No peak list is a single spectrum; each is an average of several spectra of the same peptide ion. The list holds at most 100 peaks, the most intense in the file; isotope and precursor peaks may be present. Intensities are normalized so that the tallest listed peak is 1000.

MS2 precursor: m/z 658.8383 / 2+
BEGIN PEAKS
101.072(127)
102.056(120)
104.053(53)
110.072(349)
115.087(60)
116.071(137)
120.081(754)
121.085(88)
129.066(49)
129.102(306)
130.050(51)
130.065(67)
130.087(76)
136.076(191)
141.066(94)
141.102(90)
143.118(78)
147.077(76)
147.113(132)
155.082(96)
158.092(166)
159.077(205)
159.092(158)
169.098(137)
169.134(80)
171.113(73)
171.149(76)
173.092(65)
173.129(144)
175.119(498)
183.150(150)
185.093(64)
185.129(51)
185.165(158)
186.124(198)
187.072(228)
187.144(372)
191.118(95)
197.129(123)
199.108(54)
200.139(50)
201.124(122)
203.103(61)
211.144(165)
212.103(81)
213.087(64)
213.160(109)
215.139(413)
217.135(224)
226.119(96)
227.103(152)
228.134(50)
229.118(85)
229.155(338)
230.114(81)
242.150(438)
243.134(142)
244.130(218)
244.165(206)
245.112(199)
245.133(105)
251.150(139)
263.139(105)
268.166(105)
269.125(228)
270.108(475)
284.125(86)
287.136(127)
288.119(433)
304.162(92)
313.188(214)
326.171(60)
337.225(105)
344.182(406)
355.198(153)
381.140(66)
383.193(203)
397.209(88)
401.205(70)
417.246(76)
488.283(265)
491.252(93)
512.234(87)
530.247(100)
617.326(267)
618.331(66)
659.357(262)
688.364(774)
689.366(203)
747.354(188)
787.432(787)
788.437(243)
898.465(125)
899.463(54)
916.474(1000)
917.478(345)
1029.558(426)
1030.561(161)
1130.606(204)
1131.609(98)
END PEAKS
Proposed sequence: N(+0.98)ATLEVAEALER (99%)
Bonds covered: 10 of 11 | Organism: Escherichia coli | Stretches of unproven order: N1-A2
Fragment assignments:
* 102.056 = imm. E
* 158.092 = y1-NH3
* 159.077 = a2
* 175.119 = y1
* 187.072 = b2
* 270.108 = b3-H2O
* 287.136 = y2-NH3
* 288.119 = b3
* 304.162 = y2
* 326.171 = TLE-H2O internal
* 344.182 = TLE internal
* 383.193 = b4-H2O
* 401.205 = b4
* 417.246 = y3
* 488.283 = y4
* 512.234 = b5-H2O
* 530.247 = b5
* 617.326 = y5
* 618.331 = y5 M+1
* 688.364 = y6
* 689.366 = y6 M+1
* 787.432 = y7
* 788.437 = y7 M+1
* 898.465 = y8-H2O
* 899.463 = y8-H2O M+1
* 916.474 = y8
* 917.478 = y8 M+1
* 1029.558 = y9
* 1030.561 = y9 M+1
* 1130.606 = y10
* 1131.609 = y10 M+1

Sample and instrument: The analysed material came from Escherichia coli. Frag. method: HCD.